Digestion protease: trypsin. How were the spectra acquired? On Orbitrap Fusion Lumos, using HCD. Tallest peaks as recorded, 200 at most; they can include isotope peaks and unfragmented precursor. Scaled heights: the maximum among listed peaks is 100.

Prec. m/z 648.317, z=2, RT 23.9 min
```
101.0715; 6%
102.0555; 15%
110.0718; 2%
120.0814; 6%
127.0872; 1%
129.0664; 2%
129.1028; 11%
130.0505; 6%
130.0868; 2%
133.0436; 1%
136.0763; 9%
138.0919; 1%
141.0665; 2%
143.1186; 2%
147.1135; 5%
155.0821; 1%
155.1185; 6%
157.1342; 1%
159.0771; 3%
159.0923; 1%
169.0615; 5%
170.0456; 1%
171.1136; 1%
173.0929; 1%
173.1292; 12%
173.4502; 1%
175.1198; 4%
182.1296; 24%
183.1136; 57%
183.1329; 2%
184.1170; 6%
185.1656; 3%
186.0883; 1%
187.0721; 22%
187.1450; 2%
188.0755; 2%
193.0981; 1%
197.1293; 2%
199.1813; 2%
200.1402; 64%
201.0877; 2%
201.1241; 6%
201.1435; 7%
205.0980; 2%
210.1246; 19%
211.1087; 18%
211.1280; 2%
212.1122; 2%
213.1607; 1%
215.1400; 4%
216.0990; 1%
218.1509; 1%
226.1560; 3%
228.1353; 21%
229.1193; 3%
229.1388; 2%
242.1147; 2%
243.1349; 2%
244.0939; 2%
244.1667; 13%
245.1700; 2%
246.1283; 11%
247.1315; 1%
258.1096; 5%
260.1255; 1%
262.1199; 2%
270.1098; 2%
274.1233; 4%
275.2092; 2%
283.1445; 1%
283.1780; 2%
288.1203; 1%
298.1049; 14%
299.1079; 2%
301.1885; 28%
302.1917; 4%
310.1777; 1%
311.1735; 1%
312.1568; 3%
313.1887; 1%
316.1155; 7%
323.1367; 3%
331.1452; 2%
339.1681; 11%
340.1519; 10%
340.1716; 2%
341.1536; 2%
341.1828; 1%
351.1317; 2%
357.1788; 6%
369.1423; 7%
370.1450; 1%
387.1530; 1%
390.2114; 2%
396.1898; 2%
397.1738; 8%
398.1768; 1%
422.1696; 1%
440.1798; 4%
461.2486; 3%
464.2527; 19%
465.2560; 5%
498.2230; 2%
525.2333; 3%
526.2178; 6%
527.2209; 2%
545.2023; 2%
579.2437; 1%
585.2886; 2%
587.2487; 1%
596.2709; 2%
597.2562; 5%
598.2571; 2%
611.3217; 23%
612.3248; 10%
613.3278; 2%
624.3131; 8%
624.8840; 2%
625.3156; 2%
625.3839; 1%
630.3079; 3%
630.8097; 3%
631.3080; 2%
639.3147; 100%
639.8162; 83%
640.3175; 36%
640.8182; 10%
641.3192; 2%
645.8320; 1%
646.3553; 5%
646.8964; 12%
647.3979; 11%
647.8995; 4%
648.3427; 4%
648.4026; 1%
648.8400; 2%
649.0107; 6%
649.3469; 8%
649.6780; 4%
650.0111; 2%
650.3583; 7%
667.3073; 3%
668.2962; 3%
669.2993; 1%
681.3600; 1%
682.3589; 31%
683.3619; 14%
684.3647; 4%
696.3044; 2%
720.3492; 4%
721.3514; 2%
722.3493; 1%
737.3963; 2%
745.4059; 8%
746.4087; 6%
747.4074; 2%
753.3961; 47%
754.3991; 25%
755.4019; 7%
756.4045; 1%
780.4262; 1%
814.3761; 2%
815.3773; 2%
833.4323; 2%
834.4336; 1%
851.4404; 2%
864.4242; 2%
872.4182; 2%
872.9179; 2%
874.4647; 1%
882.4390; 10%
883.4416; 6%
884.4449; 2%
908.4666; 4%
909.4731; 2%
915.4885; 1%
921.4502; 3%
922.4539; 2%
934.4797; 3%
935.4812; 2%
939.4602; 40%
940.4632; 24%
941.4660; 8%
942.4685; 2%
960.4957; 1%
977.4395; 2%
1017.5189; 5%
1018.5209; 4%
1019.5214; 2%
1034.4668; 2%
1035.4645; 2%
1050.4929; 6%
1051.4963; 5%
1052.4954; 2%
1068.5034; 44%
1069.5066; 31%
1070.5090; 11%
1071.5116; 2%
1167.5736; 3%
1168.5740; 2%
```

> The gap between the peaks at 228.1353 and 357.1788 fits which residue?
They sit 129.0435 apart, and that matches glutamate (E) (residue mass 129.0426).

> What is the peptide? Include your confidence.
QVEGEAAFYGPK
P(correct): 99%

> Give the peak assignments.
147.1135 = y(1), 244.1667 = y(2), 301.1885 = y(3), 464.2527 = y(4), 611.3217 = y(5), 682.3589 = y(6), 753.3961 = y(7), 882.4390 = y(8), 939.4602 = y(9), 1068.5034 = y(10), 1167.5736 = y(11), 228.1353 = b(2), 357.1788 = b(3), 129.1028 = y(1)-H2O, 130.0868 = y(1)-NH3, 226.1560 = y(2)-H2O, 283.1780 = y(3)-H2O, 864.4242 = y(8)-H2O, 921.4502 = y(9)-H2O, 1050.4929 = y(10)-H2O, 210.1246 = b(2)-H2O, 211.1087 = b(2)-NH3, 339.1681 = b(3)-H2O, 340.1519 = b(3)-NH3, 396.1898 = b(4)-H2O, 397.1738 = b(4)-NH3, 525.2333 = b(5)-H2O, 526.2178 = b(5)-NH3, 596.2709 = b(6)-H2O, 597.2562 = b(6)-NH3, 667.3073 = b(7)-H2O, 668.2962 = b(7)-NH3, 814.3761 = b(8)-H2O, 977.4395 = b(9)-H2O, 1034.4668 = b(10)-H2O, 101.0715 = a(1), 200.1402 = a(2), 639.3147 = parent-H2O++, 127.0872 = internal-GP-CO, 155.0821 = internal-GP, 169.0615 = internal-EG-H2O, 173.0929 = internal-EA-CO, 187.0721 = internal-EG, 201.0877 = internal-EA, 201.1241 = internal-VE-CO, 229.1193 = internal-VE, 258.1096 = internal-GEA, 298.1049 = internal-EGE-H2O, 316.1155 = internal-EGE, 387.1530 = internal-EGEA, 102.0555 = imm(E), 120.0814 = imm(F), 136.0763 = imm(Y), 188.0755 = internal-EG isotope, 201.1435 = a(2) isotope, 211.1280 = b(2)-H2O isotope, 212.1122 = b(2)-NH3 isotope, 229.1388 = b(2) isotope, 245.1700 = y(2) isotope, 299.1079 = internal-EGE-H2O isotope, 302.1917 = y(3) isotope, 340.1716 = b(3)-H2O isotope, 341.1536 = b(3)-NH3 isotope, 398.1768 = b(4)-NH3 isotope, 465.2560 = y(4) isotope, 527.2209 = b(5)-NH3 isotope, 598.2571 = b(6)-NH3 isotope, 612.3248 = y(5) isotope, 613.3278 = y(5) 2nd isotope, 639.8162 = parent-H2O++ isotope, 640.3175 = parent-H2O++ 2nd isotope, 640.8182 = parent-H2O++ 3rd isotope, 669.2993 = b(7)-NH3 isotope, 683.3619 = y(6) isotope, 684.3647 = y(6) 2nd isotope, 754.3991 = y(7) isotope, 755.4019 = y(7) 2nd isotope, 756.4045 = y(7) 3rd isotope, 815.3773 = b(8)-H2O isotope, 883.4416 = y(8) isotope, 884.4449 = y(8) 2nd isotope, 922.4539 = y(9)-H2O isotope, 940.4632 = y(9) isotope, 941.4660 = y(9) 2nd isotope, 942.4685 = y(9) 3rd isotope, 1035.4645 = b(10)-H2O isotope, 1051.4963 = y(10)-H2O isotope, 1052.4954 = y(10)-H2O 2nd isotope, 1069.5066 = y(10) isotope, 1070.5090 = y(10) 2nd isotope, 1071.5116 = y(10) 3rd isotope, 1168.5740 = y(11) isotope
Probably co-isolated: TGTVTIATNMAGR, charge 2, m/z 646.83; its peaks: 159.0771 = b(2), 175.1198 = y(1), 260.1255 = b(3), 720.3492 = y(7), 833.4323 = y(8), 934.4797 = y(9)